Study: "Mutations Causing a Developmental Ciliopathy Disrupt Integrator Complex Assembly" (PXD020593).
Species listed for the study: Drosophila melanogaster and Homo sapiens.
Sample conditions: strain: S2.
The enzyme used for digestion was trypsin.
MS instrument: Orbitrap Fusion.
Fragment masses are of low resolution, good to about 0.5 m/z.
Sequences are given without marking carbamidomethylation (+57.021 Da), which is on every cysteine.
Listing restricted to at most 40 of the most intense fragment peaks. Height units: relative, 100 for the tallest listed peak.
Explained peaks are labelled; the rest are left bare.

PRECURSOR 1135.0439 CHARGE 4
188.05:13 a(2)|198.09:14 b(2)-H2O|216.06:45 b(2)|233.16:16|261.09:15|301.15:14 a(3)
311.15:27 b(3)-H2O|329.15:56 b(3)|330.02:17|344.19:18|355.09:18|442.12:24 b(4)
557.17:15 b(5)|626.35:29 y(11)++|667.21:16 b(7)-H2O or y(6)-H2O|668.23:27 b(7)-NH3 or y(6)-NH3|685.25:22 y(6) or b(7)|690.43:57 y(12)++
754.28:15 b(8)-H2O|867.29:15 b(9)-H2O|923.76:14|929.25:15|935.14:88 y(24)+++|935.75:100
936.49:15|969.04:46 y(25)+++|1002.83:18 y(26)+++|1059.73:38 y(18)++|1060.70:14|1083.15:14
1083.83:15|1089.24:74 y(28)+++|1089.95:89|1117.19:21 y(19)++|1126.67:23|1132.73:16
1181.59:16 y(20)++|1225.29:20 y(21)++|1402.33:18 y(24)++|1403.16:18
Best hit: NTLLDGASIEEEPYTTPQESEDFFESLDKPSREPTQLAPR
Conf.: probable
PTMs: none
Formula: C197H302N50O73
Calculated mass: 4536.1456 Da
Intensity explained: 64%
Backbone bonds with an ion: 14 of 39
Organism: Drosophila melanogaster
Neutral mass: 4536.146 Da